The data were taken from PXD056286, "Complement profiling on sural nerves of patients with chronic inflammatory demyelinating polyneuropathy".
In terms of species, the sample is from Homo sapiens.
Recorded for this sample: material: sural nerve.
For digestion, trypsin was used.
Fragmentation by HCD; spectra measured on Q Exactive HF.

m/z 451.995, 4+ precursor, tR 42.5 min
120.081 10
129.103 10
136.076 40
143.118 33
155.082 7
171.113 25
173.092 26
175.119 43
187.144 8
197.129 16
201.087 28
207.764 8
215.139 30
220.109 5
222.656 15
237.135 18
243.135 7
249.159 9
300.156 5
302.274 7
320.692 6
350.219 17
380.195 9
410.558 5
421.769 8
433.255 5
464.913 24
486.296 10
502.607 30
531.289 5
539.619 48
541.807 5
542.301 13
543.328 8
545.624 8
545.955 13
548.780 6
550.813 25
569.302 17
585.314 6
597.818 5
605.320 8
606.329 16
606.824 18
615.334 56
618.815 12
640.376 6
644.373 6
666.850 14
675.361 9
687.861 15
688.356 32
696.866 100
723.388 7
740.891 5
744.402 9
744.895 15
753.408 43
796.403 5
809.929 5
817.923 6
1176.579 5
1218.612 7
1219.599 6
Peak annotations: 136.076 is Imm-Y, 143.118 is a2, 171.113 is b2, 173.092 is int AE-CO, 175.119 is y1, 201.087 is int AE, 215.139 is int EL-CO, 222.656 is y3(2+), 243.135 is int EL, 300.156 is b3, 410.558 is y9(3+), 421.769 is y6(2+), 464.913 is y10(3+), 486.296 is y7(2+), 502.607 is y11(3+), 541.807 is y8-H2O(2+), 542.301 is y8-NH3(2+), 545.624 is y12(3+), 545.955 is y12(3+) M+1, 550.813 is y8(2+), 569.302 is y13(3+), 606.329 is y9-H2O(2+), 606.824 is y9-NH3(2+), 615.334 is y9(2+), 687.861 is y10-H2O(2+), 688.356 is y10-NH3(2+), 696.866 is y10(2+), 744.402 is y11-H2O(2+), 744.895 is y11-NH3(2+), 753.408 is y11(2+), 817.923 is y12(2+)
Proposed peptides: {"VAELYEEELRELRR": 0.99}
PTMs: none
Formula: C78H129N23O26
Theoretical neutral mass: 1803.9479 Da
Share of listed intensity explained: 70%
Bonds covered: 10 of 13
From protein: Desmin (DES, P17661)
Organism: Homo sapiens
Observed mass: 1803.951 Da
Residues whose order the peaks leave open: L9-E11, L12-R13